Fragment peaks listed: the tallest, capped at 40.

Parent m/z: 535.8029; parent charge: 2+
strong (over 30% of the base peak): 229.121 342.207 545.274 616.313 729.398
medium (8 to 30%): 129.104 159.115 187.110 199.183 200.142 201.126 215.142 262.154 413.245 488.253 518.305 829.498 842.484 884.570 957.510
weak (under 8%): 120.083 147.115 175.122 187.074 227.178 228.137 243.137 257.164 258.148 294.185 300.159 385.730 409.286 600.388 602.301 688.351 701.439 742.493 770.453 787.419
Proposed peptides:
1. IDLIAGPESR (prob. 99%)
PTMs: none
Elemental formula: C46H79N13O16
Calculated mass: 1069.5768 Da
Mass error: +13.5 ppm
Intensity explained: 64%
Bond coverage: 8 of 9
Peaks accounted for: 175.122 (y1+) | 199.183 (int. LI-CO) | 201.126 (a2+) | 227.178 (int. LI) | 229.121 (b2+) | 262.154 (y2+) | 342.207 (b3+) | 413.245 (int. DLIA) | 488.253 (y4+) | 545.274 (y5+) | 616.313 (y6+) | 729.398 (y7+) | 842.484 (y8+) | 957.510 (y9+)

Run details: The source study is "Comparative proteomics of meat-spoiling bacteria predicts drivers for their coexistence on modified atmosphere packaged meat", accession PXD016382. Protein digestion was performed with trypsin. Spectra were acquired by HCD fragmentation; the instrument was Q Exactive HF-X.